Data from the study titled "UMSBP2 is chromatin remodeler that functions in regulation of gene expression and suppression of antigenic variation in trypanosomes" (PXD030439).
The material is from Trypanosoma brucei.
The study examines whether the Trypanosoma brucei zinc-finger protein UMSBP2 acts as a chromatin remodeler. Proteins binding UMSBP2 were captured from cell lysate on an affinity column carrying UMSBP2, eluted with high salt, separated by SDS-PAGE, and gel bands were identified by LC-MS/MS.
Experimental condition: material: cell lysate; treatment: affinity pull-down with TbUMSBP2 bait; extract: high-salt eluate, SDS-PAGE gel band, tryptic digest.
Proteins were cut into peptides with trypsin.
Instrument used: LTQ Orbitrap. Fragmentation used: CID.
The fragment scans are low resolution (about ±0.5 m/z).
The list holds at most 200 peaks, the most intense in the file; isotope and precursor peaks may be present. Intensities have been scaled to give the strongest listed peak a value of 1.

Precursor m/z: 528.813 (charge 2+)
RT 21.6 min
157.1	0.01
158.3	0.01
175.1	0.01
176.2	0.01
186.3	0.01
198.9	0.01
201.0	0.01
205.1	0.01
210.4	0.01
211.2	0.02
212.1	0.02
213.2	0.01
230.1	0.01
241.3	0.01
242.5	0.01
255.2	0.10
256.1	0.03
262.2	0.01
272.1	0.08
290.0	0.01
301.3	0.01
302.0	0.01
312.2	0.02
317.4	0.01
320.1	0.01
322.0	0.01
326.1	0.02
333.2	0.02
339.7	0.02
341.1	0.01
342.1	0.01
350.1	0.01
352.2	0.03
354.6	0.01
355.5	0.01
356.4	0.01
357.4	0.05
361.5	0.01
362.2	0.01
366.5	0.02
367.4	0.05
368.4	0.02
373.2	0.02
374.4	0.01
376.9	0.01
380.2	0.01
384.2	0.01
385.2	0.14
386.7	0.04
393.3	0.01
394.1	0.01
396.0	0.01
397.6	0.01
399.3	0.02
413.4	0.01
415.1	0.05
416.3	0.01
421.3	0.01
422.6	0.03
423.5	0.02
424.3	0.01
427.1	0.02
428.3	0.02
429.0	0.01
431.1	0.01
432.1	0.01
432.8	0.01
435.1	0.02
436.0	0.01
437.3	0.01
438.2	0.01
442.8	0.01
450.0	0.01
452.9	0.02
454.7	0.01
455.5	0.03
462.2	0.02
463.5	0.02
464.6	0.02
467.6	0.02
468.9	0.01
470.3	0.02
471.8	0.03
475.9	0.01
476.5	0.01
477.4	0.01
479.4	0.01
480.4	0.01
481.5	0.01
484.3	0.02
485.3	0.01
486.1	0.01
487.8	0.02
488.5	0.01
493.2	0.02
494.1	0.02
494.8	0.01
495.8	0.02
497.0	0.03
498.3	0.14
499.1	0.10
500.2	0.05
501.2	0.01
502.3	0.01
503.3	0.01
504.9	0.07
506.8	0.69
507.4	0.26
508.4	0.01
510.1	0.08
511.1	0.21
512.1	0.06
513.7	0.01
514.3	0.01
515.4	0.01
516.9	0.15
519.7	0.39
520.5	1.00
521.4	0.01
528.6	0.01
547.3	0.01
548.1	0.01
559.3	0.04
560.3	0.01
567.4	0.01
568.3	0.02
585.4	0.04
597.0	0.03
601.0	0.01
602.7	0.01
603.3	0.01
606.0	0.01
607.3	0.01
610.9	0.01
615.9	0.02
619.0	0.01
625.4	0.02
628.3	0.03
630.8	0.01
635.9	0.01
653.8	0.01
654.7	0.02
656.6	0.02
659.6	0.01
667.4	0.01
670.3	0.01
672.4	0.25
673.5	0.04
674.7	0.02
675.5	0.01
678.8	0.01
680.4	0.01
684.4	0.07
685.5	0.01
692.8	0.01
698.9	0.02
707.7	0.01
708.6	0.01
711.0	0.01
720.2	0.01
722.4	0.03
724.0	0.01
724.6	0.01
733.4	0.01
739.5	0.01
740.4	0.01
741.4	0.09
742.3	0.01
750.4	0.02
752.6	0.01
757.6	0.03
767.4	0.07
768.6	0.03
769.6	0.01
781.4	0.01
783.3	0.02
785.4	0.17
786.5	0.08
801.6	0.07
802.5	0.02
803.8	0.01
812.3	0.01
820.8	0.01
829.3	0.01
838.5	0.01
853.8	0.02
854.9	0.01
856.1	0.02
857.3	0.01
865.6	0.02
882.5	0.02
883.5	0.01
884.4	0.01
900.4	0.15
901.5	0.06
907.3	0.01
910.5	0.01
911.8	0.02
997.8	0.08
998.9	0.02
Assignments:
m/z 255.2: y2-NH3+
m/z 272.1: y2+
m/z 385.2: b3+
m/z 498.3: b4+
m/z 519.7: parent-H2O++
m/z 559.3: y5+
m/z 560.3: y5+ 13C
m/z 585.4: b5+
m/z 672.4: y6+
m/z 673.5: y6+ 13C
m/z 684.4: b6+
m/z 685.5: b6+ 13C
m/z 767.4: b7-H2O+
m/z 785.4: b7+
m/z 786.5: b7+ 13C
m/z 900.4: y8+
m/z 901.5: y8+ 13C
Peptide candidates:
1. RVELSVTPR - secure, 99%
Modifications: none | Molecular formula: C45H81N15O14 | Matched intensity: 26% | Bond coverage: 6 of 8 | Protein: Heat shock protein, putative (Tb10.389.0880, Q388X2) | Neutral mass: 1055.611 Da